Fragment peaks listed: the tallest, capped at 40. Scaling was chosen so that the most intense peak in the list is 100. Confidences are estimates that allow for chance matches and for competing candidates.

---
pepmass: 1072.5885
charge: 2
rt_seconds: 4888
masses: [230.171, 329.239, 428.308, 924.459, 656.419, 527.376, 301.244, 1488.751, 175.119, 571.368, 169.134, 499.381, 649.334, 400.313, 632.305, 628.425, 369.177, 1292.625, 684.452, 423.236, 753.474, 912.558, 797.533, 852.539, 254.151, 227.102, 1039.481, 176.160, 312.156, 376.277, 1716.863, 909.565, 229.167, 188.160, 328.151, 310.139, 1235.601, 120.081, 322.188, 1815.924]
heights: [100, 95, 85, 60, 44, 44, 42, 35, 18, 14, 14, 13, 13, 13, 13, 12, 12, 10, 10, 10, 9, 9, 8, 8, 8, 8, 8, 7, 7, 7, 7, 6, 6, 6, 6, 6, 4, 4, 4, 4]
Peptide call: (+229.16)-VVVEPVGPVDFQPETFR [0.99]
Modified residues: a TMT 6/10/11-plex tag on the N-terminus
Molecular formula: C97[13C]4H155N22[15N]O28
Calculated monoisotopic mass: 2143.1516 Da
Precursor mass error: +5.0 ppm
Cleavages seen: 13 of 16
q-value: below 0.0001
Protein: Large ribosomal subunit protein mL37 (Mrpl37, Q921S7)
Taxon: Mus musculus
Neutral mass: 2143.162 Da
Marked peaks: y1 175.12; y2 322.19; y3 423.24; y5 649.33; y7 924.46; y8 1039.48; y10 1235.60; y11 1292.63; y13 1488.75; y15 1716.86; y16 1815.92; b1 329.24; b2 428.31; b3 527.38; b4 656.42; b5 753.47; b6 852.54; b7 909.57; y5-17 632.31; a1 301.24; a2 400.31; a3 499.38; a4 628.43; int EP 227.10; int PVG 254.15; int PET-18 310.14; int PVD 312.16; int PET 328.15; int GPVD 369.18; immonium F 120.08; tag ion 230.17

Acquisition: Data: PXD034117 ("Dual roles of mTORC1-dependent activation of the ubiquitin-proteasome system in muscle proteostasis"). Sample: Mus musculus. Experimental condition: material: skeletal muscle. The protein sample was treated with trypsin for digestion. Acquisition instrument: Q Exactive HF.